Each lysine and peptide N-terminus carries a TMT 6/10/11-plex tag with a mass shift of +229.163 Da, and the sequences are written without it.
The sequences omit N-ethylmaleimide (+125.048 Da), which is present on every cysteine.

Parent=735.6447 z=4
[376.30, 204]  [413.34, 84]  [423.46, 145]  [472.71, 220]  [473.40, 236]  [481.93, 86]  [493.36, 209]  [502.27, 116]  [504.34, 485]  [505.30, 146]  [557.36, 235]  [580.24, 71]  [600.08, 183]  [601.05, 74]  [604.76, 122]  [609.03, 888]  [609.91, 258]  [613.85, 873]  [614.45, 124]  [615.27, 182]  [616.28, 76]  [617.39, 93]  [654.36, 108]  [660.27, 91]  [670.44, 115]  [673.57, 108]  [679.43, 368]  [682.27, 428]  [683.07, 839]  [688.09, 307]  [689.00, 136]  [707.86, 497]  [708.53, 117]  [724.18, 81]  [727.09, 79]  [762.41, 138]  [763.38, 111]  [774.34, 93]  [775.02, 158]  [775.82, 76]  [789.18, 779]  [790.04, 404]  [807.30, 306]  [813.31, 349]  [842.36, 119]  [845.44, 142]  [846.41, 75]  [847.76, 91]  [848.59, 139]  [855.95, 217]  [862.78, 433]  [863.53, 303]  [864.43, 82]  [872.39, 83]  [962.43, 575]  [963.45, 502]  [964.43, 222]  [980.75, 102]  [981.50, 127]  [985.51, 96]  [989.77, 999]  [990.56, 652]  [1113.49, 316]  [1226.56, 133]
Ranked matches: {"GVGMGMTVPVSFALFPNEDGSLQK": "strong"}
PTMs: only the fixed ones
Intensity explained: 35%
Source protein: Heme-binding protein 1 (Hebp1, Q9R257)
Protein positions: 73-96
Fragment matches: 376.30 -> y1 | 504.34 -> y2 | 505.30 -> y2 M+1 | 609.03 -> y9^2+ | 617.39 -> y3 | 688.09 -> b12-H2O^2+ | 762.41 -> b6 | 774.34 -> y12^2+ | 789.18 -> b14^2+ | 845.44 -> b7-H2O | 846.41 -> b7-H2O M+1 | 862.78 -> b15^2+ | 863.53 -> b7 | 864.43 -> b7 M+1 | 962.43 -> b8 | 989.77 -> y16^2+

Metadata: The sample analysed here came from Mus musculus. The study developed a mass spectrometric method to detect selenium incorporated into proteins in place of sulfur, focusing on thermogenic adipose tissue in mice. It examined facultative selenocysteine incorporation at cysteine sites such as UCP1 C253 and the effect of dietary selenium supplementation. Digest: trypsin. Which instrument and fragmentation? LTQ Orbitrap Velos and CID. Fragments were measured at unit resolution, so match them within 0.5 m/z.